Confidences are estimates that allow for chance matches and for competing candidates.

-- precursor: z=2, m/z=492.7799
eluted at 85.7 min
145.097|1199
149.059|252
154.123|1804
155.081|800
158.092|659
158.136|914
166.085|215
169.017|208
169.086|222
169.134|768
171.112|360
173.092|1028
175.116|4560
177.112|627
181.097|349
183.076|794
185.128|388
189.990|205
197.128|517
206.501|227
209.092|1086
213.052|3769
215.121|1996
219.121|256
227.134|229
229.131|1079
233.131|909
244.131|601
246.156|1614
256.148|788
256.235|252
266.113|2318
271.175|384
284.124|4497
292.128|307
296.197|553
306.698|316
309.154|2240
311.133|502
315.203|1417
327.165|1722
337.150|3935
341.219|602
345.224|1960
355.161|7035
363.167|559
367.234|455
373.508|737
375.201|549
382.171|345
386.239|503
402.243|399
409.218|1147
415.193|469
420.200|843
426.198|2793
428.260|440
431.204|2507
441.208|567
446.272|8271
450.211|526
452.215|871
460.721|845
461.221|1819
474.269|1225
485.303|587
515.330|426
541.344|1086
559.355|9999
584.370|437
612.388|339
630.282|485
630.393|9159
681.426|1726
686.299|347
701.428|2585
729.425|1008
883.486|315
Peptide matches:
#1 (pyro)-QATAALTVAR - 0.99
Calculated mass: 983.5400 Da; Matched intensity: 63%; Cleavages seen: 8 of 9; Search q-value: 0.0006; Taxon: Chlamydomonas reinhardtii; Precursor neutral mass: 983.545 Da
Annotation: AT-CO internal at 145.097, a2 at 155.081, y1-NH3 at 158.092, VA internal at 171.112, AT internal at 173.092, y1 at 175.116, b2 at 183.076, AL internal at 185.128, y2-NH3 at 229.131, ATA internal at 244.131, y2 at 246.156, b3-H2O at 266.113, y5-H2O^2 at 271.175, b3 at 284.124, y6-H2O^2 at 306.698, a4 at 327.165, b4-H2O at 337.150, y3 at 345.224, b4 at 355.161, b5 at 426.198, y4-H2O at 428.260, y4 at 446.272, y5-H2O at 541.344, y5 at 559.355, y6-H2O at 612.388, y6 at 630.393, y7 at 701.428

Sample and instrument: The sample was taken from Chlamydomonas reinhardtii. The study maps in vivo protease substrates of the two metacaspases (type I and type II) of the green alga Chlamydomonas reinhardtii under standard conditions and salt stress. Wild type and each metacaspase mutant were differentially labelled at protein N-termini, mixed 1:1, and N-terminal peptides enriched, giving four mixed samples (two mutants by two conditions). The protease used was trypsin. Run on Q Exactive HF.